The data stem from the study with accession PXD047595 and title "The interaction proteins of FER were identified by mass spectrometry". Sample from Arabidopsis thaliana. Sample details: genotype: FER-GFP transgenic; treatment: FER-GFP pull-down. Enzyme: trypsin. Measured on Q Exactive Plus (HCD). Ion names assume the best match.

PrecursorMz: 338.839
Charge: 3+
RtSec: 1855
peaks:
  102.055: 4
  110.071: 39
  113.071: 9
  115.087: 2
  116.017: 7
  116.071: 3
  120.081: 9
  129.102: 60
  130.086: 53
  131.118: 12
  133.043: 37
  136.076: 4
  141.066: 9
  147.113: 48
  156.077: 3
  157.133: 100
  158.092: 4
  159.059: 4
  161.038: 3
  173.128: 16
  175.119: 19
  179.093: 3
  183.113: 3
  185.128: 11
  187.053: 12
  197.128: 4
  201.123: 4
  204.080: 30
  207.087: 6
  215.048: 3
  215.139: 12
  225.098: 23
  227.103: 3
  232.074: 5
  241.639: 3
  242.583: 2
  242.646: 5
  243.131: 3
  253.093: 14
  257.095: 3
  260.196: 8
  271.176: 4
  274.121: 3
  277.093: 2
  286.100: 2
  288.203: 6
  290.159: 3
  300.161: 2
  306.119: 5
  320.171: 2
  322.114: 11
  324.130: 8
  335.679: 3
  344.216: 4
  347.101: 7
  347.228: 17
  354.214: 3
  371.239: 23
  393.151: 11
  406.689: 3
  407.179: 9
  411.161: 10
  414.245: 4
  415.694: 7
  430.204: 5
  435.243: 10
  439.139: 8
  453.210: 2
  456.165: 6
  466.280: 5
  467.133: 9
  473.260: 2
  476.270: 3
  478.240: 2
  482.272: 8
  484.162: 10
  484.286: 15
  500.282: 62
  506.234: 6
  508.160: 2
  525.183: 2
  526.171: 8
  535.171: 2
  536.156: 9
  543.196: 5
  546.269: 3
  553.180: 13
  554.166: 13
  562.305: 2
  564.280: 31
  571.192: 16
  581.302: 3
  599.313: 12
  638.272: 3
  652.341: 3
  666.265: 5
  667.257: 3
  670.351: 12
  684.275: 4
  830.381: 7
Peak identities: [(147.11, "y1 +K"), (260.20, "y2 +I"), (347.23, "y3 +S"), (484.29, "y4 +H"), (242.65, "y4++"), (599.31, "y5 +D"), (300.16, "y5++"), (670.35, "y6 +A"), (335.68, "y6++"), (830.38, "y7 +C(+57.02)"), (415.69, "y7++"), (185.13, "b2 +AL"), (129.10, "y1-H2O"), (130.09, "y1-NH3"), (466.28, "y4-H2O"), (581.30, "y5-H2O"), (652.34, "y6-H2O"), (406.69, "y7-H2O++"), (407.18, "y7-NH3++"), (157.13, "a2"), (324.13, "int ADH"), (347.10, "int C(+57.02)AD"), (411.16, "int ADHS"), (453.21, "int DHSI"), (484.16, "int C(+57.02)ADH"), (110.07, "Imm-H"), (133.04, "Imm-C(cam)")]
Best match: ALC(+57.02)ADHSIK (confidence 99%)
Calculated monoisotopic mass: 1013.4964 Da
Matched intensity: 47%
Backbone bonds with an ion: 7 of 8
Taxon: Arabidopsis thaliana
Order not shown by the fragments: A1-L2